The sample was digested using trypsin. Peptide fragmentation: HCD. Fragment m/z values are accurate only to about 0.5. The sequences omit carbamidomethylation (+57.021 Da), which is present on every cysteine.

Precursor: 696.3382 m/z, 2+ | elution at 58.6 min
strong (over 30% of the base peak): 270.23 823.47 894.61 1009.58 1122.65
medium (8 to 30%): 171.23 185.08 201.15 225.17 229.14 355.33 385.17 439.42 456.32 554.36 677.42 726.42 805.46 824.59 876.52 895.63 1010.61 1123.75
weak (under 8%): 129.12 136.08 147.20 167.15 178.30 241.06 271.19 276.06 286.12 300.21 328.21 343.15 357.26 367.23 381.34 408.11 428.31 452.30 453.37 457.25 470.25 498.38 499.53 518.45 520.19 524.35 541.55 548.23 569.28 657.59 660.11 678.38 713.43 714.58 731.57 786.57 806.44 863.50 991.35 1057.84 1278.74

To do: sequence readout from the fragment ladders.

With a charge of 2+, the precursor at m/z 696.3382 amounts to 1390.662 Da as a neutral molecule.

y series, C-terminal end first, starting from the mass of water plus a proton (19.018):
y1 147.20: +128.18 = K/Q
y3 439.42: +292.22 = possibly E + Y
y4 554.36: +114.94 = D
y6 726.42: +172.06 = possibly A + T, or D + G
y7 823.47: +97.05 = P
y8 894.61: +71.14 = A
y9 1009.58: +114.97 = D
y10 1122.65: +113.07 = L/I
y(n) 1278.74: +156.09 = possibly R, or G + V
End of the y ladder to MH+: 112.93 = L/I

Stepping through the b ions from the N-terminus, beginning from a proton (1.007):
b2 171.23: +170.22 = possibly A + V, or G + L/I
b3 270.23: +99.00 = V
b5 498.38: +228.15 = possibly D + L/I, or E + V, or M + P, or N + N

Joining the ladders at b 171.23 and y 1278.74: 57.29 = G

These steps get as far as LGVLDAP<172.06>D<292.22>(K/Q), leaving the gaps open. I and L are not distinguished.

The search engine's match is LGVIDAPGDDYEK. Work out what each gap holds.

172.06 = GD (calculated 172.048)
292.22 = YE (calculated 292.106)
Its calculated mass is 1390.662 Da, and the precursor gives 1390.662.

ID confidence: almost certain, 99%
Assignments: 136.08 is Imm-Y; 147.20 is y1; 171.23 is b2; 270.23 is b3; 439.42 is y3; 498.38 is b5; 554.36 is y4; 726.42 is y6; 805.46 is y7-H2O; 823.47 is y7; 824.59 is y7 iso1; 876.52 is y8-H2O; 894.61 is y8; 895.63 is y8 iso1; 1009.58 is y9; 1010.61 is y9 iso1; 1122.65 is y10; 1123.75 is y10 iso1; 1278.74 is y12